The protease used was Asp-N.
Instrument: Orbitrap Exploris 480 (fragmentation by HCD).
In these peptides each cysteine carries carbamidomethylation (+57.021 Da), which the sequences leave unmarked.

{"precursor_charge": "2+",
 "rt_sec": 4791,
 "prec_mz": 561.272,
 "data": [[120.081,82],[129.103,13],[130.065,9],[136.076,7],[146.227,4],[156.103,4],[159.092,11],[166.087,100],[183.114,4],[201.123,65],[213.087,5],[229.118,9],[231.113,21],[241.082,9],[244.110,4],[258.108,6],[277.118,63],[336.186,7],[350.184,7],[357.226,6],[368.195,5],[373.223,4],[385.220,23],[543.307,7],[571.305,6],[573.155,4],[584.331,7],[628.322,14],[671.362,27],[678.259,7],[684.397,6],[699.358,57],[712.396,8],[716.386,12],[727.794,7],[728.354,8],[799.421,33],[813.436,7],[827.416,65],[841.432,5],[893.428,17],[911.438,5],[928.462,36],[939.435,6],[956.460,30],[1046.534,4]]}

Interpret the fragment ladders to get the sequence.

The precursor m/z of 561.272 at charge 2+ translates to a neutral mass of 1120.529 Da.

b ladder, read from the N-terminal end, beginning with a proton (1.007):
b2 229.118: +228.111 = a gap that could be D + L/I, or E + V, or M + P
b3 385.220: +156.102 = R
b4 571.305: +186.085 = W
b5 628.322: +57.017 = G
b6 699.358: +71.036 = A
b7 827.416: +128.058 = Q
b8 956.460: +129.044 = E
Gap from the last b ion to MH+ - H2O: 147.07 = F

So far the sequence reads {228.111}RWGAQEF, with masses in place of the unread parts.

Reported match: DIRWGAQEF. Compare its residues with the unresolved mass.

- DI: calculated 228.111, observed 228.111
Peptide mass: 1120.530 Da (calculated).

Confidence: 0.99
Matched peaks: y(1) (166.09) | y(7) (893.43) | b(2) (229.12) | b(3) (385.22) | b(4) (571.31) | b(5) (628.32) | b(6) (699.36) | b(6)^2 (350.18) | b(7) (827.42) | b(8) (956.46) | y(2)-H2O (277.12) | b(3)-NH3 (368.20) | b(8)-NH3 (939.44) | a(2) (201.12) | a(3) (357.23) | a(4) (543.31) | a(6) (671.36) | a(7) (799.42) | a(8) (928.46) | internal WG (244.11) | internal QE (258.11) | imm. F (120.08) | imm. W (159.09)